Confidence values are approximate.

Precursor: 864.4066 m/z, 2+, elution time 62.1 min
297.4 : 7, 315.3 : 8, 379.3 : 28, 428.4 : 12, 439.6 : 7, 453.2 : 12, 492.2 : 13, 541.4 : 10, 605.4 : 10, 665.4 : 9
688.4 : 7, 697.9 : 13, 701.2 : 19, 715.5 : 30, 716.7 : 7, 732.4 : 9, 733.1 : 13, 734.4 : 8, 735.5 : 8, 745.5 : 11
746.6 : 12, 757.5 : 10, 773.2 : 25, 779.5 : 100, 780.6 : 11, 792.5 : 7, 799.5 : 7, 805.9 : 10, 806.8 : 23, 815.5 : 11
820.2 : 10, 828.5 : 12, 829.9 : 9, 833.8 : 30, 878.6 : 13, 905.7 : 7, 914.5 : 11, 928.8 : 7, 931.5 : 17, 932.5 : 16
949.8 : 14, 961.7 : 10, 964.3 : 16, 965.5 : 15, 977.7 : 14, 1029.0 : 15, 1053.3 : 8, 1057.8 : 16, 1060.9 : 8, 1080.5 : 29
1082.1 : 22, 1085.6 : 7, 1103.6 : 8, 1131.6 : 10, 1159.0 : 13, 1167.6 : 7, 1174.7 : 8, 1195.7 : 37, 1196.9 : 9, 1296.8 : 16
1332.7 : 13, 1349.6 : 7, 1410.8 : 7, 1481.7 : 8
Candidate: VFANTDDSVC[+71.0371]LLGM[+15.9949]R, probability 90%
Formula: C72H118N20O25S2
Error: -1.8 ppm
Explained intensity: 38%
Backbone bonds with an ion: 10 of 14
Protein match: ATP-dependent 6-phosphofructokinase (PFKP, A0A8V0XHN0)
Protein positions: 752-766
Precursor neutral mass: 1726.799 Da
Order taken from the database: V1-F2, D7-S8, G13-R15
Fragment assignments:
379.3 → y3
492.2 → y4
605.4 → y5
735.5 → a7
745.5 → b7-H2O
746.6 → b7-NH3
779.5 → y6
780.6 → y6 iso1
878.6 → y7
931.5 → b9-H2O
1080.5 → y9
1195.7 → y10
1296.8 → y11
1332.7 → b12-NH3
1349.6 → b12
1410.8 → y12
1481.7 → y13

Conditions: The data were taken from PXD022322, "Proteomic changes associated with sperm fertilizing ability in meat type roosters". The material is from Gallus gallus. Conditions of this sample: material: spermatozoa. The proteins were cleaved with trypsin. Note that the instrument was LTQ Orbitrap Velos. Expect fragment mass errors of up to 0.5 m/z.